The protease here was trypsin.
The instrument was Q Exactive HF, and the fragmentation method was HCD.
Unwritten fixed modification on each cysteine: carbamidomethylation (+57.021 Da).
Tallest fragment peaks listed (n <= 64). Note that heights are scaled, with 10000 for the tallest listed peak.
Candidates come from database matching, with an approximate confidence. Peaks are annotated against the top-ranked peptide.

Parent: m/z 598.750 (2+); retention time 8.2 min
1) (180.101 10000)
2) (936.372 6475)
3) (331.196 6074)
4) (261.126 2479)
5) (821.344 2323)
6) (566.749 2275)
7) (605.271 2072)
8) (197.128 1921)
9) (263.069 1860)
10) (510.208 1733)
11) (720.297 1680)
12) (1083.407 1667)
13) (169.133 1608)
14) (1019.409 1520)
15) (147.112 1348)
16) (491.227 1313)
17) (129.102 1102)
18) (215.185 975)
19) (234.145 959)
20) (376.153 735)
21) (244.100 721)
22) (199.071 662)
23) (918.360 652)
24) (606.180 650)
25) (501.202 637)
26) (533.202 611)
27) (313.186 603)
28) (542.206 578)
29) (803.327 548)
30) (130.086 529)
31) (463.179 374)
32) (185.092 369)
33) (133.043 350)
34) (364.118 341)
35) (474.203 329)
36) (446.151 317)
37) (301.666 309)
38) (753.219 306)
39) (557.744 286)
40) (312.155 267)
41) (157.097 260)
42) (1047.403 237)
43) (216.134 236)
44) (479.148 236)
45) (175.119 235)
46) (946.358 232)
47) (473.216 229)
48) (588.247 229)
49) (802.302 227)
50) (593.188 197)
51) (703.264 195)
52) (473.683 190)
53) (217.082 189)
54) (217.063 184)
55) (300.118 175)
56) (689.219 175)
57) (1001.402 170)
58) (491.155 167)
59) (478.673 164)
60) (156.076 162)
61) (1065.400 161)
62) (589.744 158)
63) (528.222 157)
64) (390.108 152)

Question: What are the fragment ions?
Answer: 936.372 y8+, 331.196 y3+, 261.126 b2+, 821.344 y7+, 566.749 precursor-CH4SO++, 605.271 y5+, 197.128 b2-CH4SO+, 263.069 int M(+15.99)D, 510.208 y9-CH4SO++, 720.297 y6+, 1083.407 y9+, 1019.409 y9-CH4SO+, 147.112 y1+, 491.227 y4+, 129.102 y1-H2O+, 234.145 y2+, 376.153 b3+, 199.071 int DT-H2O, 918.360 y8-H2O+, 533.202 y9-H2O++, 313.186 y3-H2O+, 542.206 y9++, 803.327 y7-H2O+, 130.086 y1-NH3+, 185.092 int PS, 133.043 imm. C(cam), 364.118 int M(+15.99)DT, 474.203 y4-NH3+, 446.151 int DTDN, 312.155 b3-CH4SO+, 157.097 int PS-CO, 216.134 y2-H2O+, 473.216 y4-H2O+, 588.247 y5-NH3+, 802.302 b7-CH4SO+, 703.264 y6-NH3+, 217.082 int DT, 491.155 int TDNC, 1065.400 y9-H2O+, 589.744 precursor-H2O++, 390.108 int DNC

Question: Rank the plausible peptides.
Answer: IM(+15.99)DTDNCPSK
Est. probability: 0.99
Other contenders: -

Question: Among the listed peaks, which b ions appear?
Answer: b2 and b3.

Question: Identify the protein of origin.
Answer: Probasin (Pbsn, O08976), residues 162 to 171.

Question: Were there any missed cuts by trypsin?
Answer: No site was missed.

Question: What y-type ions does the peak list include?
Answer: y1, y2, y3, y4, y5, y6, y7, y8 and y9.